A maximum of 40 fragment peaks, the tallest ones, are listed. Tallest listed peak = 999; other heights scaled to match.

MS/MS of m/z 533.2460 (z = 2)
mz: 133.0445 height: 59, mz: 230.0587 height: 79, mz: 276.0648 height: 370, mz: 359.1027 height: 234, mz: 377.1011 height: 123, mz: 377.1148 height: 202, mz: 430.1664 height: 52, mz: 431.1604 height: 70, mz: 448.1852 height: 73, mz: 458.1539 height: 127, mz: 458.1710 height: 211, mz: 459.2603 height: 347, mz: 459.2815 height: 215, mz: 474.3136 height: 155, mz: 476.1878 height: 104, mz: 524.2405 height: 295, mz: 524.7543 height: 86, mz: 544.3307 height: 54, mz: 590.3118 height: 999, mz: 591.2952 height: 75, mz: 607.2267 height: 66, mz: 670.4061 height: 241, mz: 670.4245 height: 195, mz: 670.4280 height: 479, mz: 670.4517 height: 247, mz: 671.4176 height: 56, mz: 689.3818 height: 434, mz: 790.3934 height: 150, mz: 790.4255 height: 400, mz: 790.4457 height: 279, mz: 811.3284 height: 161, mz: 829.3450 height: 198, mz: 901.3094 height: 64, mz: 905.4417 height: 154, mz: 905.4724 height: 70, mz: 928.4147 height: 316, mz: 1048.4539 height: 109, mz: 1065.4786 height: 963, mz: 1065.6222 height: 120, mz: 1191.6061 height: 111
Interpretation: C[Carbamidomethyl]DTVMGNLR [99%]
Modified residues: carbamidomethylation on C1 | Molecular formula: C41H72N14O15S2 | Calculated monoisotopic mass: 1064.4743 Da | Error: +3.0 ppm | Bond coverage: 5 of 8 | Protein match: Receptor Mediated Endocytosis family member (D915_004572, A0A2H1CDS8) | Location: 13-21 | Protein's organism: Fasciola hepatica | Measured neutral mass: 1064.477 Da | Stretches of unproven order: G6-R9
Peak identities:
ion	m/z
y5	590.3118
y6	689.3818
y7	790.4255
b2	276.0648
y4	459.2603
parent-H2O++	524.2405
b3-H2O	359.1027
b4-H2O	458.1710
b3	377.1148
y8	905.4417
b4	476.1878
a4	448.1852
b5	607.2267
a1	133.0445

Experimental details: Organism of origin: Fasciola hepatica. The digest was prepared with trypsin.